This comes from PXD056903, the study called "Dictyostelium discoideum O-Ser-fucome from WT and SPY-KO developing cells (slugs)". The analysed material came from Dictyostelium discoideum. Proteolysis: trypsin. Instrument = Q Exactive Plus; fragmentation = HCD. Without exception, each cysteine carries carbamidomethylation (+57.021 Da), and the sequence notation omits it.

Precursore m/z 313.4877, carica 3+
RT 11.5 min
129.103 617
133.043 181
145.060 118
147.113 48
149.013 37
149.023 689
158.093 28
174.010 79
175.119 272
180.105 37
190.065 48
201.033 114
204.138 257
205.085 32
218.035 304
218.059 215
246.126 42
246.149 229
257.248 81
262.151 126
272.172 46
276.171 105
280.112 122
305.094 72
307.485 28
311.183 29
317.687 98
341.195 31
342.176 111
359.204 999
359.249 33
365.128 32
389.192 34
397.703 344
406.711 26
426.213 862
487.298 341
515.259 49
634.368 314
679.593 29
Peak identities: [(133.043, "imm C(cam)"), (145.060, "b2"), (158.093, "y1-NH3"), (175.119, "y1"), (180.105, "y3 2+"), (190.065, "internal GC-CO"), (218.059, "internal GC"), (262.151, "y2"), (276.171, "internal FK"), (305.094, "b3"), (307.485, "p-H2O 3+"), (317.687, "y5 2+"), (341.195, "y3-H2O"), (342.176, "y3-NH3"), (359.204, "y3"), (365.128, "internal GCF"), (389.192, "y6-NH3 2+"), (397.703, "y6 2+"), (426.213, "y7 2+"), (487.298, "y4"), (634.368, "y5")]
Best candidate: SGCFKPSR (almost certain, 99%)
Modifications: only the fixed ones | Elemental formula: C39H63N13O12S | Calculated mass: 937.4440 Da | Precursor mass error: -2.9 ppm | Protein match: Small ribosomal subunit protein eS6 (rps6, Q54UU3) | Location: 81-88 | Protein's organism: Dictyostelium discoideum | Residues the ladder does not order: none